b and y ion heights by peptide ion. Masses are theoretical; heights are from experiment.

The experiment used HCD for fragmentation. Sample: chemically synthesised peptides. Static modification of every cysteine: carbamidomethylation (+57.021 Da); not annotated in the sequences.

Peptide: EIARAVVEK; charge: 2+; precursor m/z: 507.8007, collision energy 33
147.113  999 = y1;
276.155  247 = y2;
375.224  104 = y3;
640.378  434 = b6;
739.446  730 = b7;
772.468  226 = y7;
868.489  687 = b8

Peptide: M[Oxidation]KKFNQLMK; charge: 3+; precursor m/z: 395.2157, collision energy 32
147.113  999 = y1;
196.122  26 = y3^2+;
276.138  80 = b2;
278.153  644 = y2;
333.176  70 = b5^2+;
391.237  374 = y3;
397.205  68 = b6^2+;
404.233  52 = b3;
453.747  62 = b7^2+;
454.755  137 = y7^2+;
518.802  66 = y8^2+;
519.296  109 = y4;
551.301  109 = b4;
633.339  100 = y5;
780.407  191 = y6;
793.403  55 = b6;
906.487  22 = b7;
908.502  28 = y7

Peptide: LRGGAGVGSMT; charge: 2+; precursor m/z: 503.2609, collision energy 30
120.066  287 = y1;
251.106  291 = y2;
270.192  28 = b2;
306.185  70 = b7^2+;
334.696  41 = b8^2+;
338.138  11 = y3;
378.212  109 = b9^2+;
384.235  10 = b4;
395.159  21 = y4;
443.732  12 = b10^2+;
455.272  44 = b5;
512.294  136 = b6;
611.362  337 = b7;
668.384  347 = b8;
755.416  999 = b9;
886.456  246 = b10;
892.431  9 = y10

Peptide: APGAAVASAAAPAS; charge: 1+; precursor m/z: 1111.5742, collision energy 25
169.097  5 = b2;
226.119  19 = b3;
274.140  67 = y3;
297.156  57 = b4;
345.177  20 = y4;
368.193  41 = b5;
467.261  250 = b6;
487.251  5 = y6;
538.298  168 = b7;
574.283  12 = y7;
625.330  131 = b8;
645.320  27 = y8;
696.367  303 = b9;
744.389  12 = y9;
767.405  567 = b10;
815.426  4 = y10;
838.442  999 = b11;
935.495  22 = b12;
943.484  8 = y12;
1006.532  51 = b13;
1040.537  7 = y13

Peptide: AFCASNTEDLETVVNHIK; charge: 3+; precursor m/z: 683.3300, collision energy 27
147.113  290 = y1;
219.113  216 = b2;
260.197  102 = y2;
379.143  101 = b3;
511.299  86 = y4;
610.367  258 = y5;
709.436  223 = y6;
756.389  140 = y13^2+;
799.905  574 = y14^2+;
810.483  248 = y7;
835.423  782 = y15^2+;
915.439  999 = y16^2+;
939.526  249 = y8;
1167.637  139 = y10

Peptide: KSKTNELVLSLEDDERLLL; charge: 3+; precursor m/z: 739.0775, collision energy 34
132.102  338 = y1;
216.134  89 = b2;
245.186  180 = y2;
280.164  23 = b5^2+;
344.229  94 = b3;
344.685  63 = b6^2+;
401.227  437 = b7^2+;
445.277  54 = b4;
450.761  240 = b8^2+;
507.303  122 = b9^2+;
514.371  187 = y4;
550.819  112 = b10^2+;
559.320  59 = b5;
643.414  731 = y5;
688.362  233 = b6;
729.396  25 = b13^2+;
758.441  366 = y6;
801.446  501 = b7;
873.468  733 = y7;
900.515  512 = b8;
929.481  151 = b16^2+;
986.023  113 = b17^2+;
1002.510  999 = y8;
1013.599  156 = b9;
1042.565  60 = b18^2+;
1100.631  113 = b10;
1115.594  314 = y9;
1202.626  588 = y10;
1315.710  185 = y11

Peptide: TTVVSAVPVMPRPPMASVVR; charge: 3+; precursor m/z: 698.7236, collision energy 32
175.119  54 = y1;
203.103  132 = b2;
302.171  106 = b3;
401.239  33 = b4;
428.739  7 = y8^2+;
488.271  10 = b5;
531.325  7 = y5;
555.316  34 = y10^2+;
559.309  24 = b6;
620.836  18 = y11^2+;
658.377  5 = b7;
670.370  17 = y12^2+;
718.897  987 = y13^2+;
759.418  10 = y7;
768.431  289 = y14^2+;
803.950  301 = y15^2+;
847.466  999 = y16^2+;
856.471  54 = y8;
897.000  653 = y17^2+;
946.534  209 = y18^2+;
997.058  8 = y19^2+

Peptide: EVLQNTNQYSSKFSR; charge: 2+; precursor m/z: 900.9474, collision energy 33
175.119  144 = y1;
229.118  999 = b2;
262.151  317 = y2;
342.202  208 = b3;
409.219  514 = y3;
470.261  57 = b4;
537.314  165 = y4;
558.775  36 = y9^2+;
584.304  59 = b5;
609.299  48 = y10^2+;
624.346  253 = y5;
666.321  196 = y11^2+;
685.352  23 = b6;
711.378  601 = y6;
730.350  159 = y12^2+;
770.376  67 = b13^2+;
786.892  353 = y13^2+;
799.394  26 = b7;
836.426  50 = y14^2+;
874.442  632 = y7;
927.453  25 = b8;
1002.500  355 = y8;
1116.543  625 = y9;
1217.591  673 = y10;
1331.634  890 = y11;
1459.692  346 = y12;
1539.744  25 = b13;
1572.776  119 = y13

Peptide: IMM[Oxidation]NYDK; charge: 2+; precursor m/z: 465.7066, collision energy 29
147.113  352 = y1;
245.132  144 = b2;
262.140  53 = y2;
409.165  237 = y6^2+;
425.203  77 = y3;
539.246  227 = y4;
686.281  804 = y5;
817.322  999 = y6